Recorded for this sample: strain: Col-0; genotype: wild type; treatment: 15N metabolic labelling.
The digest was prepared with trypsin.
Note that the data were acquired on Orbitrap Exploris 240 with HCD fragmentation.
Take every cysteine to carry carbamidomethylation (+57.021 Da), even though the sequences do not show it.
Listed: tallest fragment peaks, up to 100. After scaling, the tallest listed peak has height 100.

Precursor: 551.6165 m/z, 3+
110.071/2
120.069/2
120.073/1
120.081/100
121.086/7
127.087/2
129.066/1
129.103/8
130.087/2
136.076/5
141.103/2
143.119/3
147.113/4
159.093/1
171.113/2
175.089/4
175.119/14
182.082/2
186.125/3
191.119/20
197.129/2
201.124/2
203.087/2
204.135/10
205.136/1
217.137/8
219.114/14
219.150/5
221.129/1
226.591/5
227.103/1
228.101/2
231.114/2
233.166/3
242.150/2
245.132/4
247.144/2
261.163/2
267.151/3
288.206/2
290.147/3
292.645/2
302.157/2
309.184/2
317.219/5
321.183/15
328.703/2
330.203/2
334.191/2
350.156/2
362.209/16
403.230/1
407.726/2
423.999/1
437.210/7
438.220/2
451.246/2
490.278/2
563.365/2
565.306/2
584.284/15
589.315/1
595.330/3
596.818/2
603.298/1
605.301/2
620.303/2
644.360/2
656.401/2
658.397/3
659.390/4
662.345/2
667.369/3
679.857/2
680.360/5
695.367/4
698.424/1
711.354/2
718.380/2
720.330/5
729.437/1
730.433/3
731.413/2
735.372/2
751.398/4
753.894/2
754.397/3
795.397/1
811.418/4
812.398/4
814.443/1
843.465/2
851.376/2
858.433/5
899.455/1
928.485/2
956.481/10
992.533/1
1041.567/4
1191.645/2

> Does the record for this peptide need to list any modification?
The answer is no.

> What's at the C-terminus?
Arginine [R].

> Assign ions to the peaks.
120.08  immonium F
584.28  y4
219.11  y3^2
175.12  y1
956.48  b8
437.21  y3
121.09  immonium F isotope
811.42  y7
695.37  b5
143.12  GI-28 internal
267.15  a2
233.17  IF-28 internal
754.40  y6
667.37  a5
290.15  y2
451.25  b3
171.11  GI internal
928.49  a8
261.16  IF internal
679.86  y11^2
292.65  y4^2
899.46  b7

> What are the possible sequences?
FFRPFFGGIFFDR [secure, 99%]

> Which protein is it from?
FAD/NAD(P)-binding oxidoreductase family protein (F11F8_15, Q9SF45), residues 206 to 218 (shared; other genes: 1).